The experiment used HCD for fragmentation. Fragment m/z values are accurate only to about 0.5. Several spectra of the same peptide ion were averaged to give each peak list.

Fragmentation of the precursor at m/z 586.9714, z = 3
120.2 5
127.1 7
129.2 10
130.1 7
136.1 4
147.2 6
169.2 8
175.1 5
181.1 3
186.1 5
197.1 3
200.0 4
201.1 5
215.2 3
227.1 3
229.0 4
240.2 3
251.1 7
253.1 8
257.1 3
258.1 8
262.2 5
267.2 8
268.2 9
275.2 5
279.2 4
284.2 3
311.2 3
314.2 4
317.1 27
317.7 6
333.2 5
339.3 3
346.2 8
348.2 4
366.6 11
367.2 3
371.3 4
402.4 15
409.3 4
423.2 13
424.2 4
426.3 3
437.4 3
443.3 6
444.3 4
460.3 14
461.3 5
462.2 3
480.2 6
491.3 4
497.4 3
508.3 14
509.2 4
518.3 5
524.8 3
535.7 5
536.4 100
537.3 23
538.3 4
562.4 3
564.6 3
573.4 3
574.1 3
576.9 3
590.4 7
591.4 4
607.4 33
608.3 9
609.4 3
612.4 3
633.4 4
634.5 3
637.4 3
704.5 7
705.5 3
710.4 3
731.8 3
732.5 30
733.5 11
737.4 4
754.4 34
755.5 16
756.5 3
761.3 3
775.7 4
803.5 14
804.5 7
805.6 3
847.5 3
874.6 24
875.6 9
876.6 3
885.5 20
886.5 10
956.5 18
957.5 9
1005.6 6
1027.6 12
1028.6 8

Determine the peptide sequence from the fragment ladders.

A precursor at m/z 586.9714 with charge 3+ means a neutral mass of 1757.892 Da.

y ladder, read from the C-terminal end, beginning with water plus a proton (19.018):
y1 147.2: +128.2 = K/Q
y2 275.2: +128.0 = K/Q
y3 346.2: +71.0 = A
y4 460.3: +114.1 = N
y5 607.4: +147.1 = F
y6 754.4: +147.0 = F
y7 885.5: +131.1 = M
y8 956.5: +71.0 = A
y9 1027.6: +71.1 = A
Taking the last y ion from MH+ leaves 731.3 = residues not identified by this step

Stepping through the b ions from the N-terminus, beginning from a proton (1.007):
b2 253.1: +252.1 = a gap consistent with D + H
b4 423.2: +170.1 = a gap consistent with A + V, or G + L/I
b5 536.4: +113.2 = L/I
b6 633.4: +97.0 = P
b7 732.5: +99.1 = V
b8 803.5: +71.0 = A
b9 874.6: +71.1 = A
b10 1005.6: +131.0 = M

The steps fix <252.1><170.1>LPVAAMFFNA(K/Q)(K/Q), where a mass stands for residues that they leave open. Any L could be I.

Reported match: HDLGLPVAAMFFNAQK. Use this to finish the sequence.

- HD: calculated 252.086, observed 252.1
- LG: calculated 170.106, observed 170.1
The whole peptide comes to 1757.892 Da, against 1757.892 measured.

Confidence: 0.99
Annotated peaks: b5 at 536.4; y6 at 754.4; y5 at 607.4; b7 at 732.5; b6(2+) at 317.1; b9 at 874.6; b5 isotope at 537.3; y7 at 885.5; y8 at 956.5; y6 isotope at 755.5; b8(2+) at 402.4; b8 at 803.5; a5 at 508.3; y4 at 460.3; b4 at 423.2; y9 at 1027.6; b7 isotope at 733.5; y7 isotope at 886.5; y1-H2O at 129.2; b9 isotope at 875.6; y8 isotope at 957.5; y5 isotope at 608.3; y9 isotope at 1028.6; y3 at 346.2; b2 at 253.1; b8 isotope at 804.5; y1 at 147.2; b10 at 1005.6; y4 isotope at 461.3; y2 at 275.2; immonium F at 120.2; b3-H2O at 348.2; b6 at 633.4; y6-NH3 at 737.4; b4 isotope at 424.2; y11(2+) at 612.4; b11(2+) at 576.9